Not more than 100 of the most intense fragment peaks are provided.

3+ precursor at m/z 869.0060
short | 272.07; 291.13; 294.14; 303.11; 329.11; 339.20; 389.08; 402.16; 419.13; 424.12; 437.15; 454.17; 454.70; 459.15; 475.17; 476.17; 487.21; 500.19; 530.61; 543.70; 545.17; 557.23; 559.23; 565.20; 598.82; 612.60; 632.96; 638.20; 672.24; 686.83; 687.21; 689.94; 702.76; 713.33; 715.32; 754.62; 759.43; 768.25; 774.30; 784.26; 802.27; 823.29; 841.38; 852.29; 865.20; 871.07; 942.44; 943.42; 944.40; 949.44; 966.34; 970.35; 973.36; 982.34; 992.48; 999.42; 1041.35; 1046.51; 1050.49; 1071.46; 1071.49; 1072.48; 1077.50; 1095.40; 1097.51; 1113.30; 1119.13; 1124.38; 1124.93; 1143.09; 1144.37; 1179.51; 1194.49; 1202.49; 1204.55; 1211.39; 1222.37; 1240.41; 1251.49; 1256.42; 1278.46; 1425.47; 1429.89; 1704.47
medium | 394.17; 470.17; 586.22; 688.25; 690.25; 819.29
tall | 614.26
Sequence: SEGQC[Carbamidomethyl]QEYC[Carbamidomethyl]NFMETQVGYC[Carbamidomethyl]SK, probability 99%
PTMs: carbamidomethylation on C5, carbamidomethylation on C9 and carbamidomethylation on C19 | Molecular formula: C106H157N29O40S4 | Precursor mass error: -2.4 ppm | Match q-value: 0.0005 | Protein: Sperm-associated antigen 11B (Spag11b, Q3UW43) | Position in protein: 83-103 | Species: Mus musculus | Precursor neutral mass: 2603.996 Da | Stretches of unproven order: S1-Q4, C5-Q6, C9-N10, C19-K21
Assignments:
m/z 394.17: y3
m/z 402.16: b4
m/z 545.17: b5-17
m/z 557.23: y4
m/z 614.26: y5
m/z 672.24: b6-18
m/z 690.25: b6
m/z 713.33: y6
m/z 802.27: b7-17
m/z 819.29: b7
m/z 841.38: y7
m/z 942.44: y8
m/z 982.34: b8
m/z 1071.49: y9
m/z 1124.38: b9-18
m/z 1202.49: y10
m/z 1256.42: b10

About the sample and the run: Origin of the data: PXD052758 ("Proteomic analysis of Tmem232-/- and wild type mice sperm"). Taxon: Mus musculus. Sample details: material: sperm from caudal epididymis; time: 8 weeks old; multiplexed genotypes: Tmem232 knockout and wild type. Protein cleavage by trypsin. Instrument of acquisition: timsTOF Pro. These are deconvoluted peaks, so an ion of higher charge, the precursor included, can appear at its 1+ m/z.